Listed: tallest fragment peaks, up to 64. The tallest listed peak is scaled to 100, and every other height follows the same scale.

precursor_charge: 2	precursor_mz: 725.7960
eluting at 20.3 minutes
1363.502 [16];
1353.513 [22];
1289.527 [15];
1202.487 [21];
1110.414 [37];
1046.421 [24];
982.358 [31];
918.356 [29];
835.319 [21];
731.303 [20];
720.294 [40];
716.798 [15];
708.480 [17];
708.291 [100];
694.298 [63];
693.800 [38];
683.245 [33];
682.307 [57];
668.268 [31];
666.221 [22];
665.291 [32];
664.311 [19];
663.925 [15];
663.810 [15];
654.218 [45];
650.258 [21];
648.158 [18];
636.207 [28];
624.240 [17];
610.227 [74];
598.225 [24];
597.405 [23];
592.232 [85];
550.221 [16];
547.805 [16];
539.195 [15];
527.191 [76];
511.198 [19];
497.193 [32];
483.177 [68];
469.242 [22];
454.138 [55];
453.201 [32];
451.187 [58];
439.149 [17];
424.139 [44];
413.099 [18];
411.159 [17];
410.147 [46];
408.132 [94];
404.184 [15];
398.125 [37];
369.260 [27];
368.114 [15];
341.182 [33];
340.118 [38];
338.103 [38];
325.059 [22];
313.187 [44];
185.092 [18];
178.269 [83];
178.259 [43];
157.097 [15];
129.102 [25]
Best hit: PSGVQM[+15.9949]DQPC[+57.0215]C[+57.0215]R, 0.99
Mods: oxidation on M6, carbamidomethylation on C10 and carbamidomethylation on C11
Cleavages seen: 6 of 11
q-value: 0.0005
Source protein: SH3 domain containing GRB2 like 2, endophilin A1 (SH3GL2, A0A2I3MK86)
Protein positions: 286-297
Neutral mass: 1449.577 Da
Order not fixed by the main ion series: P1-S2, G3-V4, P9-R12
Assignments: a2 157.097, b2 185.092, a4 313.187, b4 341.182, b5 469.242, y4 592.232, y11-H2O++ 668.268, p-CH4SO++ 693.800, p-CH4SO++ M+1 694.298, p-H2O++ 716.798, y5 720.294, b7 731.303, y6 835.319, y7-CH4SO 918.356, y7 982.358, y8-CH4SO 1046.421, y8 1110.414

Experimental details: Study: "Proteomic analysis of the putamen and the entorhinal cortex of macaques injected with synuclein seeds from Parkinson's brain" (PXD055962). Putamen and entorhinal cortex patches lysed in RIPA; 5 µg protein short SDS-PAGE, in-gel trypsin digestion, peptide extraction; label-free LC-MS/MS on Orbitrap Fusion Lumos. The sample: organism: Papio (baboon). The peptides result from digestion with trypsin. The instrument in this experiment was Orbitrap Fusion Lumos; ions were fragmented by HCD.